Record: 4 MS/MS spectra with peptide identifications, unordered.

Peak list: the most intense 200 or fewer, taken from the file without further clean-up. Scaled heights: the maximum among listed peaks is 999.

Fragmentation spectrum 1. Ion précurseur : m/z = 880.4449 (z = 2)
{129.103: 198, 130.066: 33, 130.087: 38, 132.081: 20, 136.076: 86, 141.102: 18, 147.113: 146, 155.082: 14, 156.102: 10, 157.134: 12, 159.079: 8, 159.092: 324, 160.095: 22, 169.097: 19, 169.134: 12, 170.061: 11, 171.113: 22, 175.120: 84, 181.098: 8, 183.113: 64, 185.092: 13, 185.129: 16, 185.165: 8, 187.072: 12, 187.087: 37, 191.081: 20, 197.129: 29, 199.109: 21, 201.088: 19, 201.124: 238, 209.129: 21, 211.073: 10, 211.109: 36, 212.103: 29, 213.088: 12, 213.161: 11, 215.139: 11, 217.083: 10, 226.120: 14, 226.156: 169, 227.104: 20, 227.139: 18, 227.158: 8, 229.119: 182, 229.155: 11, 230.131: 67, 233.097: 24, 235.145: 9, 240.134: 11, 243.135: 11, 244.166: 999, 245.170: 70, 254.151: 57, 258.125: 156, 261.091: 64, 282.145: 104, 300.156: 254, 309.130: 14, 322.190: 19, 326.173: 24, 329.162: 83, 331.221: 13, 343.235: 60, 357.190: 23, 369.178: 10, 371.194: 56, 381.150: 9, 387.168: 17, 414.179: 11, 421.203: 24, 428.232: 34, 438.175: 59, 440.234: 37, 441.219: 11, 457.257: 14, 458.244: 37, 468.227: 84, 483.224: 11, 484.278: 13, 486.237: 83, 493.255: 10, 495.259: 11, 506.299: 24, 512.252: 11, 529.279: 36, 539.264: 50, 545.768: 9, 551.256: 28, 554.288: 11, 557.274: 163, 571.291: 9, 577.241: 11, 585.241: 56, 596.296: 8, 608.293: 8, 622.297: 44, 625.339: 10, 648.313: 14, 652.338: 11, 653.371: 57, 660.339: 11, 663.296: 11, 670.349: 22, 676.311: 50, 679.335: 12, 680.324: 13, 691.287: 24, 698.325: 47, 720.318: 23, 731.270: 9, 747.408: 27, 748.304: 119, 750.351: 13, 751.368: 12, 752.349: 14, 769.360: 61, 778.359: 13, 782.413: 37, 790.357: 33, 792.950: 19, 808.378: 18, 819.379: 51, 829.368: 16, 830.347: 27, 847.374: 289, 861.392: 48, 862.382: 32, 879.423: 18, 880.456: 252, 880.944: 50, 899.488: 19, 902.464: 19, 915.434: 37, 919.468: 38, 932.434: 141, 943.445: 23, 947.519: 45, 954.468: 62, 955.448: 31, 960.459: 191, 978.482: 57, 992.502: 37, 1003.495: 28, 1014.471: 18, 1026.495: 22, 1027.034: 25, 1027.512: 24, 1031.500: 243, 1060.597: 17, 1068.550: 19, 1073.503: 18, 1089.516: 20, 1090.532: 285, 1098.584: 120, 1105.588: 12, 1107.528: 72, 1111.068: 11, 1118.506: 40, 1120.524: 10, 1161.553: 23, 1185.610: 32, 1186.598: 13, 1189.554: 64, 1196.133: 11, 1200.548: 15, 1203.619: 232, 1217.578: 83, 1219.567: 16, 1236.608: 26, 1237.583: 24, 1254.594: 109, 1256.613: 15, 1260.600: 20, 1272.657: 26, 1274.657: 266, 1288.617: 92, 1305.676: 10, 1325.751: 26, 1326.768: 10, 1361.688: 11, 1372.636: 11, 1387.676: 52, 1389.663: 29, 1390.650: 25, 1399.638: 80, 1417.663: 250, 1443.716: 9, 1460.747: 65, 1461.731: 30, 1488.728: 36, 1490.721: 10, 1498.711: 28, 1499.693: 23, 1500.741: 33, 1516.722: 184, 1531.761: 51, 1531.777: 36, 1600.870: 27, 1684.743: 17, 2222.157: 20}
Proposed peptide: EVAWAIGNHEFYVPK (firm)
Chemical formula: C84H118N20O22; Share of listed intensity explained: 57%; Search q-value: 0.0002; Source protein: Calcineurin-like phosphoesterase (SRIMR7_00745, A0ABY3YSV6); Order taken from the database: E1-V2, G7-N8
Labelled peaks:
129.103: y1-H2O+
130.087: y1-NH3+
136.076: imm Y
147.113: y1+
157.134: int AI-CO
159.092: imm W
160.095: imm W M+1
169.134: int VP-CO
171.113: int VA
185.129: int AI
197.129: int VP
201.124: a2+
211.109: b2-H2O+
226.156: y2-H2O+
227.139: y2-NH3+
227.158: y2-H2O+ M+1
229.119: b2+
230.131: int AW-CO
244.166: y2+
245.170: y2+ M+1
258.125: int AW
282.145: b3-H2O+
300.156: b3+
309.130: int GNH
329.162: int AWA
343.235: y3+
357.190: int VAW
381.150: int NHE
414.179: int HEF
428.232: int VAWA
438.175: int GNHE
458.244: a4+
468.227: b4-H2O+
486.237: b4+
506.299: y4+
529.279: a5+
539.264: b5-H2O+
545.768: y9++
557.274: b5+
577.241: int HEFY
653.371: y5+
750.351: b13-NH3++
782.413: y6+
919.468: y7+
978.482: b9+
1073.503: y9-NH3+
1089.516: b10-H2O+
1090.532: y9+
1107.528: b10+
1185.610: y10-H2O+
1186.598: y10-NH3+
1203.619: y10+
1254.594: b11+
1274.657: y11+
1389.663: a12+
1399.638: b12-H2O+
1417.663: b12+
1443.716: y12-NH3+
1460.747: y12+
1488.728: a13+
1498.711: b13-H2O+
1499.693: b13-NH3+
1516.722: b13+
1531.777: y13+

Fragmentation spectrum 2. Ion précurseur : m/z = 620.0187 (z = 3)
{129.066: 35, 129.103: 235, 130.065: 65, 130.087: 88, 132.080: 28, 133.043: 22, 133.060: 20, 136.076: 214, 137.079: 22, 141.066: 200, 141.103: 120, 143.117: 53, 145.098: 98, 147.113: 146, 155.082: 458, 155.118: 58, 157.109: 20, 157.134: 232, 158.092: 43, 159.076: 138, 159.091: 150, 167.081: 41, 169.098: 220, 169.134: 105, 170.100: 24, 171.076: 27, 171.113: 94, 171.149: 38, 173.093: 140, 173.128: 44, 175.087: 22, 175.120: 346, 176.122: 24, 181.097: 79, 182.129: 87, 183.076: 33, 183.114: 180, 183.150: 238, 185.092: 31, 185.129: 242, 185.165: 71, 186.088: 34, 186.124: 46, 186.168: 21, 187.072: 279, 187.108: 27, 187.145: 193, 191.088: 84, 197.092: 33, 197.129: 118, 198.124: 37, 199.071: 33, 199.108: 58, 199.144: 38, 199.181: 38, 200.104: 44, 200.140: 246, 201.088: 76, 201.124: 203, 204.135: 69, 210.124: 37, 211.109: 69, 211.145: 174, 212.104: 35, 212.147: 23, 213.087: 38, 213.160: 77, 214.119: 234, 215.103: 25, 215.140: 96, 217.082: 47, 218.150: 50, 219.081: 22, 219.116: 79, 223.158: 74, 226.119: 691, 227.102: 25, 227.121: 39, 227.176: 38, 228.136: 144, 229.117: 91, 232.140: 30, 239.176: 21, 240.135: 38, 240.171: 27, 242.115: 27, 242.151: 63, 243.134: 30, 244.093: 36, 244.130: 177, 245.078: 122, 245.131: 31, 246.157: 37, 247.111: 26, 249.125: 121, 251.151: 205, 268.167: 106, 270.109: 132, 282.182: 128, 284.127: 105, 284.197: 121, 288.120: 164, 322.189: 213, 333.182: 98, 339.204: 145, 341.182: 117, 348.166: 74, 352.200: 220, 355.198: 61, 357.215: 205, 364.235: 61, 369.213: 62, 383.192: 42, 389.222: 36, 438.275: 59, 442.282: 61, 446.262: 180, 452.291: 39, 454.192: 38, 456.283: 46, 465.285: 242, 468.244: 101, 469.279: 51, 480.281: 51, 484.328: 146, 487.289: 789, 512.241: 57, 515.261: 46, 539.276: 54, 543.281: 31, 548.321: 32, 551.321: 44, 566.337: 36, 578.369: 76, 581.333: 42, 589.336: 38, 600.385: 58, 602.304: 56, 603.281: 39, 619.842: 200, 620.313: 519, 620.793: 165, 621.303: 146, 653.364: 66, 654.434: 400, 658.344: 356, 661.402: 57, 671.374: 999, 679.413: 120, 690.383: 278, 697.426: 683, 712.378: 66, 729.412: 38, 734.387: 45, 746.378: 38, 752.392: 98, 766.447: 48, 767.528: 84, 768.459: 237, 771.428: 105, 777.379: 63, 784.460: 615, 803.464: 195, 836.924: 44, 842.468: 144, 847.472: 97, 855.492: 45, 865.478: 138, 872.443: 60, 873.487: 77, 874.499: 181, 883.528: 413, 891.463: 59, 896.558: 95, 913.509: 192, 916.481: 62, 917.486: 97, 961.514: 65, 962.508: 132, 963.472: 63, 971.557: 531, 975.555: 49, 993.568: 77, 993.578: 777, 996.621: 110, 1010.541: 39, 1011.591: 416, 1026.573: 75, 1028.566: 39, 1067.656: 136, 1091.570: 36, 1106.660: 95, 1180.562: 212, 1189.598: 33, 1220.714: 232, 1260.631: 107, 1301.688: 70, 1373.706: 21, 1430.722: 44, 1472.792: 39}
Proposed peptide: ADTLTLHLPQAPLPTAAK (firm)
Chemical formula: C84H140N22O25; Share of listed intensity explained: 17%; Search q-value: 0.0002; Source protein: Fusaric acid resistance protein family protein (SRIMR7_04375, A0ABY3YUN1); Order taken from the database: A1-D2, L4-H7, P9-Q10, P12-L13, P14-T15
Labelled peaks:
129.103: y1-H2O+
130.087: y1-NH3+
145.098: y3++
147.113: y1+
159.076: a2+
187.072: b2+
187.108: y4-NH3++
200.140: y2-H2O+
201.124: y2-NH3+
218.150: y2+
270.109: b3-H2O+
288.120: b3+
383.192: b4-H2O+
469.279: y5-H2O+
487.289: y5+
679.413: y7-H2O+
697.426: y7+
734.387: b7-H2O+
752.392: b7+
768.459: y8+
847.472: b8-H2O+
865.478: b8+
993.568: y10+
1106.660: y11+

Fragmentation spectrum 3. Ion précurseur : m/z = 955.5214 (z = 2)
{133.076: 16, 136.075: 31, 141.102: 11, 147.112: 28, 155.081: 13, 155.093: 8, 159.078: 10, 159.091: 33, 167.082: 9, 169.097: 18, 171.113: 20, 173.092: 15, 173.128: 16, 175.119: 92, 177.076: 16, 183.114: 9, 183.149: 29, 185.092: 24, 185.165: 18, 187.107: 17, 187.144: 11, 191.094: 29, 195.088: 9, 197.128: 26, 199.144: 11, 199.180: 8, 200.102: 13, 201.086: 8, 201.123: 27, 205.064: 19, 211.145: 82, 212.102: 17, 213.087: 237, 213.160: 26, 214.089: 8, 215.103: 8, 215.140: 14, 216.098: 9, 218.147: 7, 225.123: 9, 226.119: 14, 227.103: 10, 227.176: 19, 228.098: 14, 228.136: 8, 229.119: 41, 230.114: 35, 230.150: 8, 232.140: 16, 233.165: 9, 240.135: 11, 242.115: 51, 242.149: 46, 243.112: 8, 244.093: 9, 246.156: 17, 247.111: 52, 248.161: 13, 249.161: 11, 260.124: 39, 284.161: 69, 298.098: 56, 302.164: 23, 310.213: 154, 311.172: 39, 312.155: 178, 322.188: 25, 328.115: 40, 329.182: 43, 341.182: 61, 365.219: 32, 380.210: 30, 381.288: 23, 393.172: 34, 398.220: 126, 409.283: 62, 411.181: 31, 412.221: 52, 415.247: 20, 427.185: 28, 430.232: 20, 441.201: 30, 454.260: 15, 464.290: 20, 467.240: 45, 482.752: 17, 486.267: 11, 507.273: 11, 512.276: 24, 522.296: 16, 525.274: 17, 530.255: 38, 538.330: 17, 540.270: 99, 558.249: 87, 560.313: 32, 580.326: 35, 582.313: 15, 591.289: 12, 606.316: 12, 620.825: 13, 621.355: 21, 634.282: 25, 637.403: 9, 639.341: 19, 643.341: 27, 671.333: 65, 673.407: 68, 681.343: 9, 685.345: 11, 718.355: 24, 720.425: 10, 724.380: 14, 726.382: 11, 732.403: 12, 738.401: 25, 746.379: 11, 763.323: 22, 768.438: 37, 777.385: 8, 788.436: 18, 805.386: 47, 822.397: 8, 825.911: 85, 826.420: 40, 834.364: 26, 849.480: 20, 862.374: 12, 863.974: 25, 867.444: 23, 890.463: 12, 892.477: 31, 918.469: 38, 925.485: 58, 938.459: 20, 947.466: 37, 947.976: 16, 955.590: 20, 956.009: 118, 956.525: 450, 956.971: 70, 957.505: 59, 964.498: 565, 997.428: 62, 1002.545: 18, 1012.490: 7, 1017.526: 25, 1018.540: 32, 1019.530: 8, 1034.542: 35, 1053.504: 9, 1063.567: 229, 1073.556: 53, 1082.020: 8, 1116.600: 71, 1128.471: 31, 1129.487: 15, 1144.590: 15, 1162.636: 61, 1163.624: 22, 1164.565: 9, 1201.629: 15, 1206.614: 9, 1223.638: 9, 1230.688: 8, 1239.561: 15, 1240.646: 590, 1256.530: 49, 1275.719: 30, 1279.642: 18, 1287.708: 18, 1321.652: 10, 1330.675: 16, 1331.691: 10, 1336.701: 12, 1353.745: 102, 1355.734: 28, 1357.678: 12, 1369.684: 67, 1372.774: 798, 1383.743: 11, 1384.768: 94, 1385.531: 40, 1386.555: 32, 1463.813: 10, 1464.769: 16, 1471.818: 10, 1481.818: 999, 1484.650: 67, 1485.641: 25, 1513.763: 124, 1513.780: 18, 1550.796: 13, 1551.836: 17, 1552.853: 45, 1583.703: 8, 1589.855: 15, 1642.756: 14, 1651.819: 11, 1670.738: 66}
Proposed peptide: SATVAPPGIVVLSGQSEAAR (good)
Chemical formula: C82H140N24O28; Share of listed intensity explained: 6%; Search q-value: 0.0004; Source protein: Phthiocerol synthesis polyketide synthase type I PpsE (ppsE1, A0ABY3YRZ8); Order taken from the database: S1-A2, P7-I9, G14-A18
Labelled peaks:
159.078: b2+
175.119: y1+
242.115: b3-H2O+
246.156: y2+
260.124: b3+
341.182: b4-H2O+
412.221: b5-H2O+
430.232: b5+
606.316: b7-H2O+
718.355: y7+
732.403: y15-NH3++
805.386: y8+
918.469: y9+
1017.526: y10+
1116.600: y11+
1383.743: y14+
1463.813: y15-NH3+
1551.836: y16+

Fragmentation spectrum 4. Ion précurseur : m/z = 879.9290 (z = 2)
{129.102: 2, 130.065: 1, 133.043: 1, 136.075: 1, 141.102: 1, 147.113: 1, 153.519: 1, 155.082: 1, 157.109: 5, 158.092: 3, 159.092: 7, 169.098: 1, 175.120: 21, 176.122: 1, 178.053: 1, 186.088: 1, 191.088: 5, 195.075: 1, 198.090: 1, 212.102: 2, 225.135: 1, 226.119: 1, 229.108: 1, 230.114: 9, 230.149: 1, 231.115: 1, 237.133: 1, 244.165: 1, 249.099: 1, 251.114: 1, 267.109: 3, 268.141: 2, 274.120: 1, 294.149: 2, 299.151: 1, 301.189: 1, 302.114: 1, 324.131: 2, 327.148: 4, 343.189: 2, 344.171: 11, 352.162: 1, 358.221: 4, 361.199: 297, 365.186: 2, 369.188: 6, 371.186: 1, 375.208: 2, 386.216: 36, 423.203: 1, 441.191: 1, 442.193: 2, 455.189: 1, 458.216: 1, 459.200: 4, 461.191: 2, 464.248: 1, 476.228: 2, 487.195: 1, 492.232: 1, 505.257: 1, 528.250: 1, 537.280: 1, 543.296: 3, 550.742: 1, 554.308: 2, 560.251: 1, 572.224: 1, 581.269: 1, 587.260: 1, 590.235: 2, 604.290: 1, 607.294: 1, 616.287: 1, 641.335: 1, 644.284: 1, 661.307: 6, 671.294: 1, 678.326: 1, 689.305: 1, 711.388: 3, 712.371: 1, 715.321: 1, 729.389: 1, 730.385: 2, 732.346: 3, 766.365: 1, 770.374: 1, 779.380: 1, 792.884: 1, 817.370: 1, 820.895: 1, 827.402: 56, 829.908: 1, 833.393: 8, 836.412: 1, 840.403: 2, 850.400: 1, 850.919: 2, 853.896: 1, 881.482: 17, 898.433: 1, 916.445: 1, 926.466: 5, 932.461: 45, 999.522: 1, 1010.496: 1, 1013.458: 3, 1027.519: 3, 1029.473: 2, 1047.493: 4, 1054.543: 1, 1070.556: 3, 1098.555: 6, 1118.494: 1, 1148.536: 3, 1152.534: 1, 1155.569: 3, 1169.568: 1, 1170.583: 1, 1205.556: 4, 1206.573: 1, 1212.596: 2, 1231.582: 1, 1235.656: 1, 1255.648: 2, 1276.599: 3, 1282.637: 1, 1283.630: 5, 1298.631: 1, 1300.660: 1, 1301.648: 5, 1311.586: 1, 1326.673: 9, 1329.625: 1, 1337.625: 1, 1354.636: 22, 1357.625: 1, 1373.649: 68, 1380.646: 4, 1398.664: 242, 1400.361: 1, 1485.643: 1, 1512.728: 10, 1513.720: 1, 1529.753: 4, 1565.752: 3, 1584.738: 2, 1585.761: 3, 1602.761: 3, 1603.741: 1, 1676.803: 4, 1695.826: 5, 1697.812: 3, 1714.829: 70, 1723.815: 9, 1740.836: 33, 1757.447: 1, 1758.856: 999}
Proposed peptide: TQRPAGTDVTAGGADWR (good)
Chemical formula: C73H115N25O26; Share of listed intensity explained: 87%; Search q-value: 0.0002; Source protein: DUF3140 domain-containing protein (SRIMR7_38495, A0ABY3ZE10); Order taken from the database: T1-Q2
Labelled peaks:
141.102: int PA-CO
157.109: y1-H2O+
158.092: y1-NH3+
159.092: imm W
169.098: int PA
175.120: y1+
176.122: y1+ M+1
186.088: int AGG
212.102: b2-H2O+
226.119: int PAG
230.114: b2+
231.115: b2+ M+1
274.120: int DW-CO
302.114: int DW
343.189: y2-H2O+
344.171: y2-NH3+
358.221: a3+
361.199: y2+
369.188: b3-NH3+
386.216: b3+
442.193: int PAGTD
458.216: y3-H2O+
459.200: y3-NH3+
476.228: y3+
505.257: b10-H2O++
537.280: b5-NH3+
554.308: b5+
587.260: y5-NH3+
604.290: y5+
644.284: y6-NH3+
661.307: y6+
678.326: y14-H2O++
712.371: b7+
715.321: y7-NH3+
732.346: y7+
820.895: y16-NH3++
827.402: b8+
833.393: y8+
926.466: b9+
932.461: y9+
999.522: a10+
1010.496: b10-NH3+
1027.519: b10+
1029.473: y10-H2O+
1047.493: y10+
1070.556: a11+
1098.555: b11+
1148.536: y11+
1155.569: b12+
1205.556: y12+
1212.596: b13+
1255.648: a14+
1276.599: y13+
1283.630: b14+
1373.649: y14+
1380.646: b15-H2O+
1398.664: b15+
1512.728: y15-NH3+
1513.720: y15-NH3+ M+1
1529.753: y15+
1584.738: b16+
1758.856: parent+

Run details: The sample is from Streptomyces rimosus subsp. rimosus. Multi-omics comparison of wild-type Streptomyces rimosus with a classical-mutagenesis oxytetracycline hyperproducer, and a derivative in which the oxytetracycline cluster was deleted, grown in mannitol minimal medium. Label-free proteomes were taken during the oxytetracycline production phase (24 h) in biological triplicates. The runs here are MaxQuant peak-list partitions that each contain spectra from all samples. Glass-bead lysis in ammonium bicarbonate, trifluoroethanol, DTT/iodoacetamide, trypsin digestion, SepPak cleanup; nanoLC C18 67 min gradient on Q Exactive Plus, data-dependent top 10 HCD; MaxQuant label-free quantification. Proteolysis was carried out with trypsin. Where isotope peaks gave a fragment's charge, it was converted to its singly charged m/z.